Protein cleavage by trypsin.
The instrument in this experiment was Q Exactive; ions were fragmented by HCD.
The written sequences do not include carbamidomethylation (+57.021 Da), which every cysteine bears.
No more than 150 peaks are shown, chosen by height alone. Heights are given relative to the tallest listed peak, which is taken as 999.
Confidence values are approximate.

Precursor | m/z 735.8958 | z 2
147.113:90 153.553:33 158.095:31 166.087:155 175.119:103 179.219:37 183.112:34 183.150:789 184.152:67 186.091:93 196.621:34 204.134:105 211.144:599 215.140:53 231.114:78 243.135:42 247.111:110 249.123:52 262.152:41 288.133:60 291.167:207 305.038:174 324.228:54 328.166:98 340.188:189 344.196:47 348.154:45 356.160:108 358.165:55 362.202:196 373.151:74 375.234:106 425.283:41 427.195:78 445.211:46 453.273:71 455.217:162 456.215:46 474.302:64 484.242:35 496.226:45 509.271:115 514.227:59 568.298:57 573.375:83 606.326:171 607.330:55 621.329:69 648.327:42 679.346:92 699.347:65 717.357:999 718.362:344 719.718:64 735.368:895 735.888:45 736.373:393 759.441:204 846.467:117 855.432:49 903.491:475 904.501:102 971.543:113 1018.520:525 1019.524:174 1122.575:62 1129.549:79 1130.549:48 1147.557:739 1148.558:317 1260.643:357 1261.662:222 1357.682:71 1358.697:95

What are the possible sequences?
IPIEDGSGEVVLSR [99%]

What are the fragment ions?
175.119 y1+ | 262.152 y2+ | 375.234 y3+ | 474.302 y4+ | 573.375 y5+ | 759.441 y7+ | 846.467 y8+ | 903.491 y9+ | 1018.520 y10+ | 1147.557 y11+ | 1260.643 y12+ | 1357.682 y13+ | 679.346 y13++ | 211.144 b2+ | 324.228 b3+ | 453.273 b4+ | 568.298 b5+ | 158.095 y1-NH3+ | 1129.549 y11-H2O+ | 183.150 a2+ | 735.888 precursor++ | 215.140 IE-CO internal | 243.135 IE internal | 340.188 PIE internal | 184.152 a2+ iso1 | 904.501 y9+ iso1 | 1019.524 y10+ iso1 | 1130.549 y11-H2O+ iso1 | 1148.558 y11+ iso1

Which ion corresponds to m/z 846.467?
The ion y8+ gives the peak at m/z 846.467; it corresponds to the last 8 residues (SGEVVLSR), charge 1+.

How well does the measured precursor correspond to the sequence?
The mass error is +3.0 ppm, as the calculated m/z is 735.8936.